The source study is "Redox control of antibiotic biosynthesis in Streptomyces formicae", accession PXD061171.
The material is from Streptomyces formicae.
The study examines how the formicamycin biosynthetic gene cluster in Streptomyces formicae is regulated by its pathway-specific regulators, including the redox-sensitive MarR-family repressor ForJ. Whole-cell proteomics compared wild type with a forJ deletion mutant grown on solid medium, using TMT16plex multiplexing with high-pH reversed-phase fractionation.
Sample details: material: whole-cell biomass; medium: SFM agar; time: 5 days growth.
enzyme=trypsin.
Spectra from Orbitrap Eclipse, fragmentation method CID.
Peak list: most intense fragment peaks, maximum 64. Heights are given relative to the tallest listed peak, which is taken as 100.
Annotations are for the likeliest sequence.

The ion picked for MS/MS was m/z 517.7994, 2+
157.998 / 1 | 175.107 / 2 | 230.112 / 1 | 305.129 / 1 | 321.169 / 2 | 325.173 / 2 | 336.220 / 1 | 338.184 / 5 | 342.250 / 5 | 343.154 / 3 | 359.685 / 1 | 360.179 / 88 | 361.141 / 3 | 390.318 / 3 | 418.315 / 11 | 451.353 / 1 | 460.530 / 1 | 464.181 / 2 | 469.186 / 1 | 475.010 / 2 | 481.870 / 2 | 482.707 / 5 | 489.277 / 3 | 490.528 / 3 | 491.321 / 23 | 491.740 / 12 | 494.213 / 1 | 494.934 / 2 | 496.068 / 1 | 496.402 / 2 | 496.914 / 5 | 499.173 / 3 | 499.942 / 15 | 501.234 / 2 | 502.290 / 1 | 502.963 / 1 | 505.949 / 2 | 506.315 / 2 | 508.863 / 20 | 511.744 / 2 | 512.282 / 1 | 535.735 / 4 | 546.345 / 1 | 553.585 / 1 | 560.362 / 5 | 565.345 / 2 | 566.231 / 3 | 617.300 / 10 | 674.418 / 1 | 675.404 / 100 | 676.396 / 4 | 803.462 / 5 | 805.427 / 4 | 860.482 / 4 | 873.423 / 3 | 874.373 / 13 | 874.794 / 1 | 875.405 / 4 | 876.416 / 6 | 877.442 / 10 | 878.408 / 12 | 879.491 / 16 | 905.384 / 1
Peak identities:
m/z 617.300: y6
m/z 675.404: b4
m/z 803.462: b5
m/z 860.482: b6
m/z 676.396: b4 iso1
First choice: [TMTpro]-IAADQGR
Posterior probability: 0.98
Modifications: a TMTpro tag on the N-terminus; Theoretical neutral mass: 1033.5841 Da; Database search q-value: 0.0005; Protein match: Putative transferase (KY5_0157c, A0A291Q0Z8); Precursor neutral mass: 1033.584 Da; Stretches of unproven order: A2-D4